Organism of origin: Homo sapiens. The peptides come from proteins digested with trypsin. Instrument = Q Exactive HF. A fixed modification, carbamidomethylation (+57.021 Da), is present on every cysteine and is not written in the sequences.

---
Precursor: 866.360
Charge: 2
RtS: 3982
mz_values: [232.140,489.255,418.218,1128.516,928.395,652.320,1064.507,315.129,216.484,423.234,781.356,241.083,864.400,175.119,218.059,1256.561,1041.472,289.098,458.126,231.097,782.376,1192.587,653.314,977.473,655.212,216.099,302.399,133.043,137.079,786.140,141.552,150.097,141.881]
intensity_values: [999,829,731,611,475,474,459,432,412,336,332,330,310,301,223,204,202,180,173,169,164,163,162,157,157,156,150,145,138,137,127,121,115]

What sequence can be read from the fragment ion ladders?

The precursor at m/z 866.360 with charge 2+ has a neutral mass of 1730.705 Da.

The y series goes from the C-terminus, and its starting value is water plus a proton (19.018):
y1 175.119: +156.101 = R
y2 232.140: +57.021 = G
y3 418.218: +186.078 = W
y4 489.255: +71.037 = A
y5 652.320: +163.065 = Y
y6 781.356: +129.036 = E
y7 928.395: +147.039 = M(+15.99)
y8 1041.472: +113.077 = L/I
y9 1128.516: +87.044 = S
y10 1256.561: +128.045 = Q
Difference between MH+ and the last y ion: 475.15 = an open gap

Combined: [475.15 Da]QSLM[+15.9949]EYAWGR. These steps give only the mass of each gap. Leu and Ile weigh the same, so both are written L.

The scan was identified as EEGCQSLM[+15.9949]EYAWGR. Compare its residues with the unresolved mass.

EEGC[+57.0215] weighs 475.137, for the gap of 475.15.
Peptide mass: 1730.703 Da (calculated).

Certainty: 99%
Peak identities: {"y1": 175.119, "y2": 232.140, "y3": 418.218, "y4": 489.255, "y5": 652.320, "y6": 781.356, "y7": 928.395, "y8": 1041.472, "y9": 1128.516, "y10": 1256.561, "y7-CH4SO": 864.400, "y9-CH4SO": 1064.507, "b2-H2O": 241.083, "b4-H2O": 458.126, "a2": 231.097, "int(QS)": 216.099, "int(GC)": 218.059, "int(CQ)": 289.098, "C(cam) immonium": 133.043}